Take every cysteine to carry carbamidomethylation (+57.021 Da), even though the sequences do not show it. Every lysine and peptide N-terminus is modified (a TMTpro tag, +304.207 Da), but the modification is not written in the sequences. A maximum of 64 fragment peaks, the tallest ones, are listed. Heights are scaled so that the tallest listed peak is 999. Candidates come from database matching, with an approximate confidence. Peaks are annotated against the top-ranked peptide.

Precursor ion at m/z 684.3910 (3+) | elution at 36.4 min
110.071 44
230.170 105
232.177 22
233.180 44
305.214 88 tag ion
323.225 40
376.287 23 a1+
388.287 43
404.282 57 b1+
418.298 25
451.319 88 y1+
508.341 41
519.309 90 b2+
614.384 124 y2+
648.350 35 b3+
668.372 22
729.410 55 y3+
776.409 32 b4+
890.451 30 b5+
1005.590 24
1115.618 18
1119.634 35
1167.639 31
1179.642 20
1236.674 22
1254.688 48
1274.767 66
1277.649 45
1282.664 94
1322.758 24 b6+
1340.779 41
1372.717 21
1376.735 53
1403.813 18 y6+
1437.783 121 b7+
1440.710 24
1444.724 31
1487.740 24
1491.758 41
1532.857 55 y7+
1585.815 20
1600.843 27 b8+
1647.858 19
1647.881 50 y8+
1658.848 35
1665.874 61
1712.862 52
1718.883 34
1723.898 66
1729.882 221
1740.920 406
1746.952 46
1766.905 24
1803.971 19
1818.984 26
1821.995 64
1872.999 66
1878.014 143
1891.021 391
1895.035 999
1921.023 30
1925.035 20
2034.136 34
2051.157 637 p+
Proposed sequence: VDEQNKDYK, 99%
Modified residues: only the fixed ones; Chemical formula: C72[13C]21H150N16[15N]6O28; Calculated mass: 2050.1517 Da; Mass error: -0.2 ppm; Intensity explained: 29%; Bond coverage: 8 of 8; Protein match: Unconventional myosin-Va (Myo5a, Q9QYF3); Taxon: Rattus norvegicus; Neutral mass: 2050.151 Da; Order taken from the database: none

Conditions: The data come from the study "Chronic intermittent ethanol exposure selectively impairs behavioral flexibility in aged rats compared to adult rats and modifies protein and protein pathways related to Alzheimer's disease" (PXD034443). Sample origin: Rattus norvegicus. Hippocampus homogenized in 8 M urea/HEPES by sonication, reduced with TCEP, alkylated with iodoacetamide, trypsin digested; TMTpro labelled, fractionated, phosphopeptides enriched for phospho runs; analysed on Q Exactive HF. Experimental condition: material: hippocampus; time: young adult (8 weeks old at start); tmt mix: ethanol gavage and water gavage rats; fraction: 24. Digestion enzyme: trypsin. Instrument | Q Exactive HF.